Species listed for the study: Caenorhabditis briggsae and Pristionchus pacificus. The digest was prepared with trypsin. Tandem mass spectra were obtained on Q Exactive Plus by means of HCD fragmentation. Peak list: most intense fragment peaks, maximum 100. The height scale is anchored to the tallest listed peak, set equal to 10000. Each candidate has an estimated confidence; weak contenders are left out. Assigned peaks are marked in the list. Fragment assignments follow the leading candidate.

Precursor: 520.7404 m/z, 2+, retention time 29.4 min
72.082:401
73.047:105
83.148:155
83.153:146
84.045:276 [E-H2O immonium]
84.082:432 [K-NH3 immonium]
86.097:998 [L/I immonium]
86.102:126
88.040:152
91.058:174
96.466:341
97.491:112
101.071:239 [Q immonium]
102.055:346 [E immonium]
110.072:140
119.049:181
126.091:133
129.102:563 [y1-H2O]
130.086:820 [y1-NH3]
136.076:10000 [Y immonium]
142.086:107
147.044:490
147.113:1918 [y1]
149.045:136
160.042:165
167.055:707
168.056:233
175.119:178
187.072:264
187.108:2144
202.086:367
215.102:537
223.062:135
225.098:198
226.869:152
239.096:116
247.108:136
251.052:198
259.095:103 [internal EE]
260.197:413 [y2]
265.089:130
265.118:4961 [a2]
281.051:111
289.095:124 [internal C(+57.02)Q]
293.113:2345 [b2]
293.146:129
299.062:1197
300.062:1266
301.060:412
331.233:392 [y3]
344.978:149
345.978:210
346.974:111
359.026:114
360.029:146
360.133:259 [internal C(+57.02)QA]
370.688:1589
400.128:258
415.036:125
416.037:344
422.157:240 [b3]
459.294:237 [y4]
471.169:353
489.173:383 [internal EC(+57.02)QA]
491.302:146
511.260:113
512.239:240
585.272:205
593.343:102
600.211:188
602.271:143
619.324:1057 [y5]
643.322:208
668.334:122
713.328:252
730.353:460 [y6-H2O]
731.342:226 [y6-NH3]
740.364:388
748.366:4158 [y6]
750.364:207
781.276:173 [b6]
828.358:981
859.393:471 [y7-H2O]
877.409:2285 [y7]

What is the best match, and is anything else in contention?
#1 YEEC(+57.02)QAIK (confidence 99%)

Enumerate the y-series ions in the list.
y1, y2, y3, y4, y5, y6 and y7.

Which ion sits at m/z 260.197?
The peak at m/z 260.197 comes from y2, that is, the last 2 residues (IK), charge 1+.

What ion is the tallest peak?
The m/z 136.076 peak is Y immonium, meaning the immonium ion of tyrosine.

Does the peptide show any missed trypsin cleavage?
The peptide contains none.